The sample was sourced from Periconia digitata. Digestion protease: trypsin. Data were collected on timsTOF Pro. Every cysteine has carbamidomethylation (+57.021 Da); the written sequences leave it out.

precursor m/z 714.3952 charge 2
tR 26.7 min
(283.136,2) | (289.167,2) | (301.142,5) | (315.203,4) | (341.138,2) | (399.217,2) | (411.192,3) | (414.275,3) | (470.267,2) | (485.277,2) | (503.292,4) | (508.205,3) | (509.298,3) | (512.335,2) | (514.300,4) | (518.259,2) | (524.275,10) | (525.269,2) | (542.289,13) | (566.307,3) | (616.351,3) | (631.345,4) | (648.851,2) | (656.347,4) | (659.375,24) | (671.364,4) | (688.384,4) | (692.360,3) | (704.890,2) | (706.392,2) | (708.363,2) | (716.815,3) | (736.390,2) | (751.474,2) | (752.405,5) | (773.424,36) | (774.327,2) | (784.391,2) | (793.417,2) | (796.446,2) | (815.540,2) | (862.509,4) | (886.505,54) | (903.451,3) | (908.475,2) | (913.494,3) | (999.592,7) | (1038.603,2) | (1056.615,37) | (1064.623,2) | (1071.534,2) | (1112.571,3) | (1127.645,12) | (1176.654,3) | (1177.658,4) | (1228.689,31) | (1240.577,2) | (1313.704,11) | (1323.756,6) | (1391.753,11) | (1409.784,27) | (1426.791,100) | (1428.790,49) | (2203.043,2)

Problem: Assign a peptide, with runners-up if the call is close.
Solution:
#1 AQTAGIINGVQSLR | 0.99

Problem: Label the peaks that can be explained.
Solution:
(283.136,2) b3-H2O | (289.167,2) unassigned | (301.142,5) unassigned | (315.203,4) unassigned | (341.138,2) unassigned | (399.217,2) unassigned | (411.192,3) b5-H2O | (414.275,3) unassigned | (470.267,2) unassigned | (485.277,2) y4-H2O | (503.292,4) y4 | (508.205,3) unassigned | (509.298,3) unassigned | (512.335,2) unassigned | (514.300,4) unassigned | (518.259,2) unassigned | (524.275,10) b6-H2O | (525.269,2) b6-NH3 | (542.289,13) b6 | (566.307,3) unassigned | (616.351,3) unassigned | (631.345,4) unassigned | (648.851,2) unassigned | (656.347,4) unassigned | (659.375,24) y6 | (671.364,4) unassigned | (688.384,4) unassigned | (692.360,3) unassigned | (704.890,2) unassigned | (706.392,2) unassigned | (708.363,2) unassigned | (716.815,3) unassigned | (736.390,2) unassigned | (751.474,2) unassigned | (752.405,5) unassigned | (773.424,36) y7 | (774.327,2) unassigned | (784.391,2) unassigned | (793.417,2) unassigned | (796.446,2) unassigned | (815.540,2) unassigned | (862.509,4) unassigned | (886.505,54) y8 | (903.451,3) unassigned | (908.475,2) b10-NH3 | (913.494,3) unassigned | (999.592,7) y9 | (1038.603,2) y10-H2O | (1056.615,37) y10 | (1064.623,2) unassigned | (1071.534,2) unassigned | (1112.571,3) unassigned | (1127.645,12) y11 | (1176.654,3) unassigned | (1177.658,4) unassigned | (1228.689,31) y12 | (1240.577,2) unassigned | (1313.704,11) unassigned | (1323.756,6) unassigned | (1391.753,11) unassigned | (1409.784,27) unassigned | (1426.791,100) unassigned | (1428.790,49) unassigned | (2203.043,2) unassigned

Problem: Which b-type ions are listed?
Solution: b6.

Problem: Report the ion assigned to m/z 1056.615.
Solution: Ion y10 is the peak at m/z 1056.615: the last 10 residues (GIINGVQSLR), charge 1+.

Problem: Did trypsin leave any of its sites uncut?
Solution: Zero missed sites.

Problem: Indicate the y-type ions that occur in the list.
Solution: y4, y6, y7, y8, y9, y10, y11 and y12.